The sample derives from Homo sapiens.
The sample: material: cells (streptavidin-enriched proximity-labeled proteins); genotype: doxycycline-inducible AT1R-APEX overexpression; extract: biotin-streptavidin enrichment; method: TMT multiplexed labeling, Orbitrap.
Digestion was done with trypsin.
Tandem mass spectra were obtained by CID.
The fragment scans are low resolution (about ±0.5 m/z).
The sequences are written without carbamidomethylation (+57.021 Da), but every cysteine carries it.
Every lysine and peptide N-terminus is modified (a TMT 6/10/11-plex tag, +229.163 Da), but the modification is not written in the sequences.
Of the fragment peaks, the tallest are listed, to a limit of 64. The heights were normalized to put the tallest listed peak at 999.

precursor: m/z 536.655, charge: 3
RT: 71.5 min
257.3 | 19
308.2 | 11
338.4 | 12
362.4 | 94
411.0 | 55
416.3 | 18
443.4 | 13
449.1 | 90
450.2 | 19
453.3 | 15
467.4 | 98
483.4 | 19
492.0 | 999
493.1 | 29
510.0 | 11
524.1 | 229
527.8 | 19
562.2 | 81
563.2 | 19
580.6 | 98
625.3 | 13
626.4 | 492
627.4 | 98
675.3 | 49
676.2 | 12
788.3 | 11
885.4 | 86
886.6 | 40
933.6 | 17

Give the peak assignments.
y3 449.1 | y4 562.2 | y5 675.3 | y7 885.4 | y8^2 492.0 | b4 626.4 | b5^2 362.4 | b6^2 411.0 | b7 933.6 | b7^2 467.4 | b8^2 524.1 | b9^2 580.6 | y3 13C 450.2 | y4 13C 563.2 | b4 13C 627.4 | y5 13C 676.2 | y7 13C 886.6

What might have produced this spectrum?
SVPLPPLILNCR
Reliability: 99%

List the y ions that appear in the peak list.
y3, y4, y5, y7 and y8.

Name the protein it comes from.
Microfibril-associated glycoprotein 3 (MFAP3, P55082), residues 238 to 249.

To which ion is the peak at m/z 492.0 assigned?
m/z 492.0 is identified as y8^2, representing the last 8 residues (PPLILNCR), charge 2+.